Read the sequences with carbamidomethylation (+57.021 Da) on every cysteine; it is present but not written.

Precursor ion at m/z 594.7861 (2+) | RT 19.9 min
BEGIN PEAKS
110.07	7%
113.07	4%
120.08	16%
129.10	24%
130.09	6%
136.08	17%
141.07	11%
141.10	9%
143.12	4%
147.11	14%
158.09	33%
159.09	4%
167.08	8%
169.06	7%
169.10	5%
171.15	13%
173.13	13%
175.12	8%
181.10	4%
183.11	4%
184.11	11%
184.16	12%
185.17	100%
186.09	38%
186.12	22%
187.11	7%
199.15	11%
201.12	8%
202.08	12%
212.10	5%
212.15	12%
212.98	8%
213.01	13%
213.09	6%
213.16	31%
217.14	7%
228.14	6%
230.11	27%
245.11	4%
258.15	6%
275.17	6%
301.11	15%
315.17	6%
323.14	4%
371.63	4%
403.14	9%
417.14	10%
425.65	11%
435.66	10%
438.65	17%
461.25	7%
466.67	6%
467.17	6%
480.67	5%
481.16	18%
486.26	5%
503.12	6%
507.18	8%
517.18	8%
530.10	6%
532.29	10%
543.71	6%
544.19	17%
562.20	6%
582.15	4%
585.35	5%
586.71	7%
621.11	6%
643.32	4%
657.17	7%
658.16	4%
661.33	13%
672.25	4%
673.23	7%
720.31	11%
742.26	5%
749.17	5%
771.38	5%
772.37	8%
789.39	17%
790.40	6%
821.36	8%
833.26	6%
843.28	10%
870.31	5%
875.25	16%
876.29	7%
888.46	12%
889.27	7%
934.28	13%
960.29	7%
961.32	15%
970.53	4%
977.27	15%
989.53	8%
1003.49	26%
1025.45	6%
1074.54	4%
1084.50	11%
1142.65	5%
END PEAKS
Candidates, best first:
#1 NADVQEAWQK, probability 99%
Modified residues: none
Elemental formula: C51H77N15O18
Theoretical neutral mass: 1187.5571 Da
Precursor mass error: +0.5 ppm
Explained intensity: 25%
Bond coverage: 9 of 9
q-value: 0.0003
Protein: Hemoglobin subunit beta-1 (ba1, Q90486)
Position in protein: 125-134
Termini: one end was not made by the enzyme
Order taken from the database: none
Annotated peaks: {"147.11": "y1", "275.17": "y2", "461.25": "y3", "532.29": "y4", "661.33": "y5", "789.39": "y6", "888.46": "y7", "1003.49": "y8", "1074.54": "y9", "186.09": "b2", "301.11": "b3", "129.10": "y1-H2O", "130.09": "y1-NH3", "258.15": "y2-NH3", "643.32": "y5-H2O", "771.38": "y6-H2O", "772.37": "y6-NH3", "169.06": "b2-NH3", "1025.45": "b9-NH3", "158.09": "a2", "159.09": "W immonium"}

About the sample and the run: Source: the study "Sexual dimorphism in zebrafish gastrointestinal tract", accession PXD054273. Sample species: Danio rerio. Recorded for this sample: material: gastrointestinal tract. Digestion of the proteins employed trypsin. MS/MS on Q Exactive HF, fragmentation by HCD.